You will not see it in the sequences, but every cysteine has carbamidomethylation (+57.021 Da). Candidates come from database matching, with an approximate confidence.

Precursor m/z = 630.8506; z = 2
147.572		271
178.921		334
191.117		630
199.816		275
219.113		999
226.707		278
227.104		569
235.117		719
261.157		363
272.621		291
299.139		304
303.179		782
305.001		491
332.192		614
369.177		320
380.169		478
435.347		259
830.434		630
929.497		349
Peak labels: 303.18 is y2 +QR, 830.43 is y7, 929.50 is y8 +V, 219.11 is b2 +FA, 332.19 is b3 +L, 191.12 is a2
Suggested sequence: FALVAEVLDQR (strong, 90%)
Mods: none
Molecular formula: C57H93N15O17
Theoretical neutral mass: 1259.6874 Da
Error: -0.6 ppm
Intensity explained: 45%
Taxon: Mycobacterium tuberculosis
Precursor neutral mass: 1259.687 Da
Order taken from the database: F1-A2, A5-D9, Q10-R11

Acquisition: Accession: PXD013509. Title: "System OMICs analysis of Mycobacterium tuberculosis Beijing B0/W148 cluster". Sample origin: Mycobacterium tuberculosis. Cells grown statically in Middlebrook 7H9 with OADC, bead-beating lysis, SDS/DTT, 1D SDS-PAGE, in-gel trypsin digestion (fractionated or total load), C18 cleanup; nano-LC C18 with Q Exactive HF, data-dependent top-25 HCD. Sample conditions: material: cells; medium: Middlebrook 7H9 with OADC; extract: whole-cell lysate, in-gel trypsin digest. The digestion used trypsin.